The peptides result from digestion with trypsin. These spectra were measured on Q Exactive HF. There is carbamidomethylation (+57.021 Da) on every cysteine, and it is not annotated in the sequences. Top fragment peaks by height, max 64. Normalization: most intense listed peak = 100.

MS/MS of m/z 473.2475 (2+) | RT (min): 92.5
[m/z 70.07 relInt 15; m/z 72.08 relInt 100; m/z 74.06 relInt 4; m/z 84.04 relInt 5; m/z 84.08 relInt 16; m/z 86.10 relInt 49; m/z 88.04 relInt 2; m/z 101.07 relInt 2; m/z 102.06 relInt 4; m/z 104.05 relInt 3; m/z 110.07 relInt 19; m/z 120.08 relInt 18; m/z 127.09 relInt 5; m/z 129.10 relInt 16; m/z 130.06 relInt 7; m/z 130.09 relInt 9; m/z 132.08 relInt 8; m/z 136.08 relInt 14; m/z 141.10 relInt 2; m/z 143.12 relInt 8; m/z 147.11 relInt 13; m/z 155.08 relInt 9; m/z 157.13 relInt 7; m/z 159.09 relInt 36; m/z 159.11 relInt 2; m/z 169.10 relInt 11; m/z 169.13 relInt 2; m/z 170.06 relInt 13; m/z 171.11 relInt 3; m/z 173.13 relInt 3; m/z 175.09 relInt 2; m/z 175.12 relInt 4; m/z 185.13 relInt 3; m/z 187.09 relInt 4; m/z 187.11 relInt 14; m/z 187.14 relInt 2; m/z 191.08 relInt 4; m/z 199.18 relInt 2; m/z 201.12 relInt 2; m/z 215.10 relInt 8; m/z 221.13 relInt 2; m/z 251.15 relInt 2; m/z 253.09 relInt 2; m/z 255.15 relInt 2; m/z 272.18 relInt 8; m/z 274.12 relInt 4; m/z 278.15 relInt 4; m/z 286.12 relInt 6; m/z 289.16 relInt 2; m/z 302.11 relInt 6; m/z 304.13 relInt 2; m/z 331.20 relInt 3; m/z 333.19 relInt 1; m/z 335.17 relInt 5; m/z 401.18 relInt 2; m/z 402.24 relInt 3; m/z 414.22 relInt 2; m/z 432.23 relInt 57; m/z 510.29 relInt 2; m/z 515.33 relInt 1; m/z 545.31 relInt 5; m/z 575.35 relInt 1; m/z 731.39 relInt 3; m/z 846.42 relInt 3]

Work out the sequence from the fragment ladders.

A neutral mass of 944.480 Da follows from the precursor at m/z 473.2475 with charge 2+.

y series, read from the C-terminus, beginning at water plus a proton (19.018):
y1 147.11: +128.09 = K
y2 278.15: +131.04 = M
y3 335.17: +57.02 = G
y4 432.23: +97.06 = P
y5 545.31: +113.08 = L/I
y6 731.39: +186.08 = W
y7 846.42: +115.03 = D
Delta (MH+ - last y): 99.07 = V

b ions, from the N-terminus, starting at a proton (1.007):
b2 215.10: +214.09 = a mass that would fit D + V
b3 401.18: +186.08 = W

Peptide match VDWIPGMK; calc. mass 944.479 Da. The masses do not tell L from I, so that choice is not read from the ladders.

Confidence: confident, 99%
Fragment assignments:
- y1, 147.11
- y2, 278.15
- y3, 335.17
- y4, 432.23
- y5, 545.31
- y6, 731.39
- y7, 846.42
- b2, 215.10
- b3, 401.18
- y1-H2O, 129.10
- y1-NH3, 130.09
- y4-H2O, 414.22
- a2, 187.11
- int(PG-CO), 127.09
- int(PG), 155.08
- int(DW-CO), 274.12
- int(PGM), 286.12
- int(DW), 302.11
- imm P, 70.07
- imm V, 72.08
- imm K-NH3, 84.08
- imm L/I, 86.10
- imm D, 88.04
- imm M, 104.05
- imm W, 159.09